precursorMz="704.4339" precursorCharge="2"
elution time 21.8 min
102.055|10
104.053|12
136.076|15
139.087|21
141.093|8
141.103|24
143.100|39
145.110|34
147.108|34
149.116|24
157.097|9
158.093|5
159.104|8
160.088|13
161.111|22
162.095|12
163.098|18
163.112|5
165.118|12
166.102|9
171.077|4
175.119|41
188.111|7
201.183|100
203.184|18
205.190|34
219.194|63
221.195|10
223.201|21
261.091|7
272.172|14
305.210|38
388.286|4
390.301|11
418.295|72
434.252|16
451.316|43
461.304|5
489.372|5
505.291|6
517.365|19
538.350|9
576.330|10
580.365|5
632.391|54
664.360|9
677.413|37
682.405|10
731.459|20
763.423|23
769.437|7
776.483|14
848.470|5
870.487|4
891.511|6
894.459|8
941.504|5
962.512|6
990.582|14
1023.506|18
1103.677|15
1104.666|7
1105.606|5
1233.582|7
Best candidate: [iTRAQ8plex]-LVDVPEK[iTRAQ8plex] 99%
Modified residues: an iTRAQ 8-plex tag on the N-terminus and an iTRAQ 8-plex tag on K7
Elemental formula: C50[13C]14H110N14[15N]2O18
Calculated monoisotopic mass: 1406.8594 Da
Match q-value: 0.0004
Protein: Long-chain-fatty-acid--CoA ligase (A0A3Q1G7D1)
Location: 515-521
Order not fixed by the main ion series: none
Identified fragments: y(1) 451.316 | y(2) 580.365 | y(3) 677.413 | y(4) 776.483 | y(5) 891.511 | y(6) 990.582 | b(1) 418.295 | b(2) 517.365 | b(3) 632.391 | b(4) 731.459 | a(1) 390.301 | a(2) 489.372 | immonium E 102.055 | tag ion 305.210

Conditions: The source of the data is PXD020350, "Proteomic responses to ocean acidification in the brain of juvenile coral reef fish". The origin of the sample is Acanthochromis polyacanthus. The sample: material: whole brain; time: juvenile, 5 weeks old; extract: protein, tryptic peptides, SCX fractionated; mixed channels: control and elevated CO2 (short-term, long-term, inter-generational) for sensitive and tolerant parental phenotypes. Protein cleavage by trypsin. The data come from Q Exactive HF.